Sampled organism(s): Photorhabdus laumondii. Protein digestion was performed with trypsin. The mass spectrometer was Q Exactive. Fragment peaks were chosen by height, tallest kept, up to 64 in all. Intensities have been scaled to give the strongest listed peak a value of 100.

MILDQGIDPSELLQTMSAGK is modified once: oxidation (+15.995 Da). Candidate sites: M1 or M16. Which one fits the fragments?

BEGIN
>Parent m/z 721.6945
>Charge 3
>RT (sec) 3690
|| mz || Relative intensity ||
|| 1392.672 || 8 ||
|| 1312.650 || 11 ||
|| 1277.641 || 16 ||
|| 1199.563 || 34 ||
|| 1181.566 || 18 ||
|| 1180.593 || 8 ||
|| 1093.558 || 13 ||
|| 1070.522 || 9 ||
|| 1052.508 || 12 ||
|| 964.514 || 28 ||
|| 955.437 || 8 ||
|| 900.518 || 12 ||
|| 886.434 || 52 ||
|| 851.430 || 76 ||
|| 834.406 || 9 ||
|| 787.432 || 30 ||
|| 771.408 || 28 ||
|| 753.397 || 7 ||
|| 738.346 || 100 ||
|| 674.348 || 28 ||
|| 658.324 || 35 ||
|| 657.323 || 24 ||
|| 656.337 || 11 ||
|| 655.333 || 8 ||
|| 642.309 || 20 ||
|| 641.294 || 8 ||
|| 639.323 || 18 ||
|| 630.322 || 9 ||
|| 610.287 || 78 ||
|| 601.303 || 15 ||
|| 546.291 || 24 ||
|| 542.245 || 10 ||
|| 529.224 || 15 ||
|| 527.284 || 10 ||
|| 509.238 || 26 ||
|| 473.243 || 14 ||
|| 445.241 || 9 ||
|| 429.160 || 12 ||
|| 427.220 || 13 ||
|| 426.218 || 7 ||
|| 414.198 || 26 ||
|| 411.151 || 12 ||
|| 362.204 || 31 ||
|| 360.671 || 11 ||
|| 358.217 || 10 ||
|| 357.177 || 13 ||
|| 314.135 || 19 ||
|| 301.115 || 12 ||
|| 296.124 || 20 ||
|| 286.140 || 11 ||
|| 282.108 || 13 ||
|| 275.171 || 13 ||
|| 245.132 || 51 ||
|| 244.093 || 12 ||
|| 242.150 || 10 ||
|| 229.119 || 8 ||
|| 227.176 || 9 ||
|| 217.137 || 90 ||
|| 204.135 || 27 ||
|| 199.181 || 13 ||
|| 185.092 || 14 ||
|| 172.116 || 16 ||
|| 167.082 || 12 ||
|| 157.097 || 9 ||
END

What is seen for y6 at 610.287, y7 at 738.346 and y8 at 851.430 fits M16 and does not fit M1. Site: M16. Peptide: MILDQGIDPSELLQTM(ox)SAGK.

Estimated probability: 0.99
What each peak is: 738.346 -> y7 | 217.137 -> a2 | 610.287 -> y6 | 851.430 -> y8 | 886.434 -> b8 | 245.132 -> b2 | 658.324 -> b6 | 1199.563 -> b11 | 362.204 -> y4 | 787.432 -> y8-CH4SO | 771.408 -> b7 | 674.348 -> y7-CH4SO | 964.514 -> y9 | 204.135 -> y2 | 414.198 -> internal-LDQG | 509.238 -> y5 | 546.291 -> y6-CH4SO | 296.124 -> internal-PSE-H2O | 314.135 -> internal-PSE | 639.323 -> y12²⁺ | 1277.641 -> y12 | 601.303 -> b5 | 185.092 -> internal-PS | 473.243 -> b4 | 357.177 -> internal-LDQ | 199.181 -> internal-IL-CO | 427.220 -> internal-PSEL | 275.171 -> y3 | 1093.558 -> y10 | 301.115 -> internal-DQG | 900.518 -> y9-CH4SO | 167.082 -> internal-PS-H2O | 1052.508 -> b10-H2O | 429.160 -> internal-DPSE | 244.093 -> internal-DQ | 286.140 -> internal-GID | 1312.650 -> b12 | 360.671 -> y7-H2O²⁺ | 358.217 -> b3 | 242.150 -> internal-LQ | 834.406 -> y8-NH3 | 630.322 -> y12-H2O²⁺ | 445.241 -> y5-CH4SO | 1070.522 -> b10 | 227.176 -> internal-IL | 157.097 -> internal-PS-CO | 229.119 -> internal-LD | 1180.593 -> y11 | 641.294 -> b6-NH3 | 1392.672 -> y13 | 426.218 -> y8²⁺